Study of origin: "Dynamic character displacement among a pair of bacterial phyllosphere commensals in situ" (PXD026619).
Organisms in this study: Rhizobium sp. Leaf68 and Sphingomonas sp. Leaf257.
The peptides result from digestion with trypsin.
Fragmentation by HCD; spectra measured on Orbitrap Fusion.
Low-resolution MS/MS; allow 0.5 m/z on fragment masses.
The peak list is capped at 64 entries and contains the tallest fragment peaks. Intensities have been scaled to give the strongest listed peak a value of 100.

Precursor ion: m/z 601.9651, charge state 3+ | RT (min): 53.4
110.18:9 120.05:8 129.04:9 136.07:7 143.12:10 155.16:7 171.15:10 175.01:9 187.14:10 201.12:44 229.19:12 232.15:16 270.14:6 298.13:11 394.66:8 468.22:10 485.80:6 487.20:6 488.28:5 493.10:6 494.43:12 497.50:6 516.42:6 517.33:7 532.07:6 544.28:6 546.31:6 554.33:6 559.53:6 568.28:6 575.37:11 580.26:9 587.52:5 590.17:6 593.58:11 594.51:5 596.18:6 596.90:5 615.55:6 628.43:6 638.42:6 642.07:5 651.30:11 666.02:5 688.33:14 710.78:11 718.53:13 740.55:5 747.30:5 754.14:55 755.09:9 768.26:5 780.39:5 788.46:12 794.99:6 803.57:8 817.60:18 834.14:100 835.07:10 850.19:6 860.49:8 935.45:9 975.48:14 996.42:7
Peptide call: HC[+57.0215]AVFRTDELLTEGR [0.99]
Modifications: carbamidomethylation on C2 | Error: +0.1 ppm | Explained intensity: 44% | Backbone bonds with an ion: 10 of 14 | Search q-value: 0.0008 | Residues whose order the peaks leave open: F5-R6, T7-D8, L11-E13
Peak annotations: 110.18 [imm(H)], 120.05 [imm(F)], 175.01 [y(1)], 232.15 [y(2)], 270.14 [a(2)], 298.13 [b(2)], 468.22 [b(4)], 494.43 [b(8) 2+], 517.33 [y(9) 2+], 575.37 [y(5)], 615.55 [b(10) 2+], 688.33 [y(6)], 718.53 [y(12) 2+], 754.14 [y(13) 2+], 817.60 [y(7)], 834.14 [y(14) 2+]